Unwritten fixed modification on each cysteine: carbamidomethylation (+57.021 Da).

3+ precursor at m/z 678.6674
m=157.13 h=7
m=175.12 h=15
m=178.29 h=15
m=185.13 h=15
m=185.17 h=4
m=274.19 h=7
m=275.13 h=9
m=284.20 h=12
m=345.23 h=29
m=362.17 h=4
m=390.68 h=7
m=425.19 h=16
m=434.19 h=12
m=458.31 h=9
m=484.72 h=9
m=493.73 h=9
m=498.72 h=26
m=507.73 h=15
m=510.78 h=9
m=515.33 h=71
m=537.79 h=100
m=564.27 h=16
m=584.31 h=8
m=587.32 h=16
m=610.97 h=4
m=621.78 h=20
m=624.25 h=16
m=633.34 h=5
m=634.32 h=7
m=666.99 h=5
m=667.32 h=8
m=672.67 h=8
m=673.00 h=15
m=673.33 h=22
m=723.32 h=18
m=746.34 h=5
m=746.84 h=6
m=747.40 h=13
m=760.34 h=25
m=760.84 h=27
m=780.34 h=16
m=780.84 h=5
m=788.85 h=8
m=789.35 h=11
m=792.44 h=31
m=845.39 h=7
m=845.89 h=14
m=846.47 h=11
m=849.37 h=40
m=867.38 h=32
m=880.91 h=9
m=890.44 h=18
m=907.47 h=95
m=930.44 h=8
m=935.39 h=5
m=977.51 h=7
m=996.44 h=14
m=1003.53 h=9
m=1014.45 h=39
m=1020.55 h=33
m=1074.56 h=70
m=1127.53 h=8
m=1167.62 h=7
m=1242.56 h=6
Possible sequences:
1) HHAYDVGSFLDNYGIAVR (0.99)
Mods: none; Formula: C92H132N26O27; Calculated monoisotopic mass: 2032.9755 Da; Cleavages seen: 13 of 17; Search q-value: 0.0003; Protein match: Cysteine desulfurase (sufS, Q7ADI4); Location: 342-359; Order not fixed by the main ion series: A3-D5, N12-Y13
Identified fragments:
m/z 157.13: int. IA-CO
m/z 175.12: y1
m/z 185.13: int. IA
m/z 274.19: y2
m/z 275.13: b2
m/z 284.20: int. IAV
m/z 345.23: y3
m/z 362.17: b6 2+
m/z 390.68: b7 2+
m/z 425.19: b8-H2O 2+
m/z 434.19: b8 2+
m/z 458.31: y4
m/z 498.72: b9-H2O 2+
m/z 507.73: b9 2+
m/z 510.78: y9 2+
m/z 515.33: y5
m/z 564.27: b10 2+
m/z 584.31: y10 2+
m/z 621.78: b11 2+
m/z 624.25: b5
m/z 672.67: precursor-H2O 3+
m/z 673.00: precursor-NH3 3+
m/z 673.33: precursor-NH3 3+ 13C
m/z 723.32: b6
m/z 760.34: b13 2+
m/z 760.84: b13 2+ 13C
m/z 780.34: b7
m/z 788.85: b14 2+
m/z 789.35: b14 2+ 13C
m/z 792.44: y7
m/z 845.39: b15 2+
m/z 849.37: b8-H2O
m/z 867.38: b8
m/z 880.91: b16 2+
m/z 890.44: y8-NH3
m/z 907.47: y8
m/z 930.44: b17 2+
m/z 996.44: b9-H2O
m/z 1003.53: y9-NH3
m/z 1014.45: b9
m/z 1020.55: y9
m/z 1127.53: b10
m/z 1167.62: y10
m/z 1242.56: b11

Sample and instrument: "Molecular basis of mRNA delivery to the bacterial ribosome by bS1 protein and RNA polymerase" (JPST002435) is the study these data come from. This sample is of Escherichia coli origin. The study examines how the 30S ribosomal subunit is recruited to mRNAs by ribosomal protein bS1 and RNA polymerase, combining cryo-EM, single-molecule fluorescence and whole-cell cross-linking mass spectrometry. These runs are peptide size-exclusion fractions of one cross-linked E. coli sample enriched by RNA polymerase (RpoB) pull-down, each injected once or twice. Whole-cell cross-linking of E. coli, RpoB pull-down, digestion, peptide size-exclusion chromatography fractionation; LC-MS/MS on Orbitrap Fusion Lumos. Sample conditions: fraction: peptide SEC fraction 10. The peptides result from digestion with trypsin. Mass spectrometer Orbitrap Fusion Lumos, fragmentation HCD.